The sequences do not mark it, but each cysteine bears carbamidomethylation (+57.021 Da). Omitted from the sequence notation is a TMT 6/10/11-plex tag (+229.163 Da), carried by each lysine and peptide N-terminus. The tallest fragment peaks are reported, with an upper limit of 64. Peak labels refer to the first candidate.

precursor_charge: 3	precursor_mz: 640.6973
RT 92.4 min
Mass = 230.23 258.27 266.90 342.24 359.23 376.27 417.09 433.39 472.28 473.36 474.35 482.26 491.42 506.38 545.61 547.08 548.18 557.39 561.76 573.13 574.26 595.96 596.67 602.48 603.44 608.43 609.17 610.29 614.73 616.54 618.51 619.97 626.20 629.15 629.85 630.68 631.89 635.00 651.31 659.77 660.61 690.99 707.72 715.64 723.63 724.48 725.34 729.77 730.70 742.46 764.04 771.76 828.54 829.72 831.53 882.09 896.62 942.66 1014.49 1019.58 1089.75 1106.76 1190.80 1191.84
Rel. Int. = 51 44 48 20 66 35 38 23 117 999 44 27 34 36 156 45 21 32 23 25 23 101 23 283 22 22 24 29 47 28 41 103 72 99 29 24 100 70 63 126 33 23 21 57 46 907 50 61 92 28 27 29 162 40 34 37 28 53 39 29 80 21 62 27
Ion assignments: 473.36 [y2 +PK]; 602.48 [y3 +E]; 730.70 [y4 +Q]; 831.53 [y5 +T]; 547.08 [y7^2 +NF]; 631.89 [y9^2 +AV]; 557.39 [b3 +VEV]; 828.54 [b6 +TAV]; 942.66 [b7 +N]; 1089.75 [b8 +F]; 545.61 [b8^2]; 1190.80 [b9 +T]; 595.96 [b9^2]; 659.77 [b10^2 +Q]; 724.48 [b11^2 +E]; 474.35 [y2 13C]; 603.44 [y3 13C]; 829.72 [b6 13C]
ID: VEVTAVNFTQEPK [firm, 99%]
PTMs: only the fixed ones
Calculated mass: 1919.0770 Da
Explained intensity: 64%
Backbone bonds with an ion: 8 of 12
Protein match: Titin (Ttn, A2ASS6)
Measured neutral mass: 1919.070 Da
Residues the ladder does not order: V1-V3, A5-V6, P12-K13

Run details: This one is from Mus musculus. For digestion, trypsin was used. Fragmentation was carried out by CID, with Orbitrap Fusion as the instrument. Expect fragment mass errors of up to 0.5 m/z.